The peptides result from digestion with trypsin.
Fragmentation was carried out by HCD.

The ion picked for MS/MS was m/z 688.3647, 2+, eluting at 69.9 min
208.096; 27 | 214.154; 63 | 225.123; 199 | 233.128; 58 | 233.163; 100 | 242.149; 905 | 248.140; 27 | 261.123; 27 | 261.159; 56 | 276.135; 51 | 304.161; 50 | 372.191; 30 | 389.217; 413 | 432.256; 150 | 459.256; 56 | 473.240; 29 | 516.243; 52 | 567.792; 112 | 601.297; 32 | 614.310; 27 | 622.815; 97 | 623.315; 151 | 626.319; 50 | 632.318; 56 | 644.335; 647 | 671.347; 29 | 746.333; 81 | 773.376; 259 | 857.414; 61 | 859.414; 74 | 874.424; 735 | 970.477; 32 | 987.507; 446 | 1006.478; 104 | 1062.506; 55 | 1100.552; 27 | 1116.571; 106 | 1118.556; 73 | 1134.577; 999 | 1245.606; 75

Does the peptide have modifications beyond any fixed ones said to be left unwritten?
No modification to report.

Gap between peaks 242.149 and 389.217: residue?
It works out to 147.068, which fits phenylalanine (F) (residue mass 147.068).

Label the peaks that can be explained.
- 432.256: y(3)
- 644.335: y(5)
- 773.376: y(6)
- 874.424: y(7)
- 987.507: y(8)
- 1134.577: y(9)
- 567.792: y(9)(2+)
- 242.149: b(2)
- 389.217: b(3)
- 626.319: y(5)-H2O
- 970.477: y(8)-NH3
- 1116.571: y(9)-H2O
- 1245.606: y(10)-NH3
- 622.815: y(10)-H2O(2+)
- 225.123: b(2)-NH3
- 372.191: b(3)-NH3
- 214.154: a(2)
- 233.163: internal FL-CO
- 248.140: internal QF-CO
- 261.159: internal FL
- 276.135: internal QF

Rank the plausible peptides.
IQFLTEPDREK, very strong

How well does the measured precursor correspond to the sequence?
Taking 688.3644 as the calculated m/z, the error equals +0.4 ppm.